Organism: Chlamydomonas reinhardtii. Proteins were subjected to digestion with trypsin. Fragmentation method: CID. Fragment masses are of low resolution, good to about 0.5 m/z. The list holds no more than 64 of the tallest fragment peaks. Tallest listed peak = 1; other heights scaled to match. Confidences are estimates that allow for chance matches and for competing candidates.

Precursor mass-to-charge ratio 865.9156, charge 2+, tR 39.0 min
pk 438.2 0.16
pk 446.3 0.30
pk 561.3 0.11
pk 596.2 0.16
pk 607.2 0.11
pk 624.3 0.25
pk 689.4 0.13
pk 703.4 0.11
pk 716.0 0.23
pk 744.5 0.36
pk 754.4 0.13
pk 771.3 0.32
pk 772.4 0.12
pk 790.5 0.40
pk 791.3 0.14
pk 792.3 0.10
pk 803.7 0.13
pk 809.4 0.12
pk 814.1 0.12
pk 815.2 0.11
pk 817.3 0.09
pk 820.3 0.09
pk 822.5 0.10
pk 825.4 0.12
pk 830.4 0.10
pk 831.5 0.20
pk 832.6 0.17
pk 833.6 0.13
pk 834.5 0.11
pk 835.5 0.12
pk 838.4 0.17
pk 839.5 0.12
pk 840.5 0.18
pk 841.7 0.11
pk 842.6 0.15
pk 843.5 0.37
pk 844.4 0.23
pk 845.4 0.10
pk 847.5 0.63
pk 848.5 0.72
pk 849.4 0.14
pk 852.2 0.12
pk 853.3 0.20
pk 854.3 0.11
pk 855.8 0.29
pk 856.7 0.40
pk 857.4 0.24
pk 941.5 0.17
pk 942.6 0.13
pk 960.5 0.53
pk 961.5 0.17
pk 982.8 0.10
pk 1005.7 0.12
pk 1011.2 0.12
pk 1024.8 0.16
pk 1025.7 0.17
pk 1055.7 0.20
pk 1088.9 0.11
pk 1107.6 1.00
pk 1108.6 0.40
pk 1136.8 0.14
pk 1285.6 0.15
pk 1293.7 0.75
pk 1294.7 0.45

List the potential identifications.
NEGHWFVATQDSALR
Probability: 99%

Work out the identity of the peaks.
438.2 -> b4, 446.3 -> y4, 561.3 -> y5, 596.2 -> a5, 607.2 -> b5-NH3, 624.3 -> b5, 689.4 -> y6, 716.0 -> y12++, 744.5 -> y13++, 754.4 -> b6-NH3, 771.3 -> b6, 790.5 -> y7, 791.3 -> y7 M+1, 853.3 -> b7-NH3, 854.3 -> b7-NH3 M+1, 856.7 -> parent-H2O++, 941.5 -> b8, 960.5 -> y9, 961.5 -> y9 M+1, 1107.6 -> y10, 1108.6 -> y10 M+1, 1285.6 -> b11, 1293.7 -> y11, 1294.7 -> y11 M+1

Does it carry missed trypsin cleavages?
No site was missed.

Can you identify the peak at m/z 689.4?
For m/z 689.4, the assignment is y6: the last 6 residues (QDSALR), charge 1+.

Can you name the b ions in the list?
b4, b5, b6, b8 and b11.